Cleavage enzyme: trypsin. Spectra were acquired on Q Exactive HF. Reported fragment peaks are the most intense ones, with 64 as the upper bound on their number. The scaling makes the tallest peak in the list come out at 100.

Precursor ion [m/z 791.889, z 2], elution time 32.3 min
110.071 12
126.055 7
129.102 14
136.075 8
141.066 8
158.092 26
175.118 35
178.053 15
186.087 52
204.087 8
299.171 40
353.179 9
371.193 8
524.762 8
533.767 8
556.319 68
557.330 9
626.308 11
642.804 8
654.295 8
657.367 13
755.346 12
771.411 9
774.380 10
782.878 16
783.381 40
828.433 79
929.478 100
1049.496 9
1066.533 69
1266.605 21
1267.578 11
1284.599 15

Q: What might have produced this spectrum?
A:
1. NALW(+31.99)HTGNTPGQVR [0.90]

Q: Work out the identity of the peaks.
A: 175.118 is y1; 556.319 is y5; 657.367 is y6; 771.411 is y7; 828.433 is y8; 929.478 is y9; 1066.533 is y10; 533.767 is y10++; 1284.599 is y11; 642.804 is y11++; 186.087 is b2; 299.171 is b3; 654.295 is b5; 755.346 is b6; 1049.496 is y10-NH3; 524.762 is y10-H2O++; 1266.605 is y11-H2O; 1267.578 is y11-NH3; 158.092 is a2; 782.878 is precursor-H2O++; 783.381 is precursor-NH3++; 110.071 is imm H

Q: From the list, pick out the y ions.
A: y1, y5, y6, y7, y8, y9, y10 and y11.

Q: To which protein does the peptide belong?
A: Thrombospondin-1 (THBS1, P07996), residues 1078 to 1091; number of other genes with the same peptide: 1.

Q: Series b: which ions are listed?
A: b2, b3, b5 and b6.